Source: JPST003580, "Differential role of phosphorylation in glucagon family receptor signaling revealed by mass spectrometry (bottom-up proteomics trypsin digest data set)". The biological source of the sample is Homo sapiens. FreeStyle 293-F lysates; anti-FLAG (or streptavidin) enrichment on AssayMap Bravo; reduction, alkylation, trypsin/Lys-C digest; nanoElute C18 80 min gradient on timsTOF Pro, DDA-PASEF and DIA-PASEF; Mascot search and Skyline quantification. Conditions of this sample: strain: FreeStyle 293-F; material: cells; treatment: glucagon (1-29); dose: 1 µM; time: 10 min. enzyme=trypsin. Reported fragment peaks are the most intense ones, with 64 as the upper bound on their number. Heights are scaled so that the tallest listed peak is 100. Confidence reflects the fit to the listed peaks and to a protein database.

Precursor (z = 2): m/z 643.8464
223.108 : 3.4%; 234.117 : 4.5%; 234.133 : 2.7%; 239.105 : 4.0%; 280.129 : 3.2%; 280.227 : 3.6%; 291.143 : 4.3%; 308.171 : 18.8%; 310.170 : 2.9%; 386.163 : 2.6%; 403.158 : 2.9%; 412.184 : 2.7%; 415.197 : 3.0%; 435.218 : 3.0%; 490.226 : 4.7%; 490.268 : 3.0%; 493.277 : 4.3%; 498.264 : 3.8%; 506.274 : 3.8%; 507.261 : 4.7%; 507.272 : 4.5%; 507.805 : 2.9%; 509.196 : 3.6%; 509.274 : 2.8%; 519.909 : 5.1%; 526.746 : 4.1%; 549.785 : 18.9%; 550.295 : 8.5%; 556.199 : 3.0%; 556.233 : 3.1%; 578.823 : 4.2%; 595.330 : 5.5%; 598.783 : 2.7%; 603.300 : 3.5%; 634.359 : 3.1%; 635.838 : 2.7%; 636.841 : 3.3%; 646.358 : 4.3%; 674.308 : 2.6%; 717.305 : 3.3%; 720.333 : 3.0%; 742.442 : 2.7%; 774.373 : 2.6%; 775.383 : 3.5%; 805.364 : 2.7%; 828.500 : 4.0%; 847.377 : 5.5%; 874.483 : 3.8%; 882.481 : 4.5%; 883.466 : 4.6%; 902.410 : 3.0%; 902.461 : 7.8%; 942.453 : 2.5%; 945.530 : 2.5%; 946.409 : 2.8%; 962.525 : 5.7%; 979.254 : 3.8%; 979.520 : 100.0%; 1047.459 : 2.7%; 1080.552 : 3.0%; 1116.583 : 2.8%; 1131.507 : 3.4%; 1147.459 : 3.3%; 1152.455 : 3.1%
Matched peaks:
m/z 979.520: y(9)
m/z 549.785: y(10)-H2O++
m/z 308.171: b(2)
m/z 595.330: y(5)
m/z 882.481: y(8)
m/z 874.483: b(8)-H2O
m/z 506.274: b(4)
m/z 490.268: y(9)++
m/z 1116.583: y(10)
Putative peptide: (cam)-IHPTSVISGYR
How sure: 0.80
Other candidates: IH(cam)PTSVISGYR (0.05)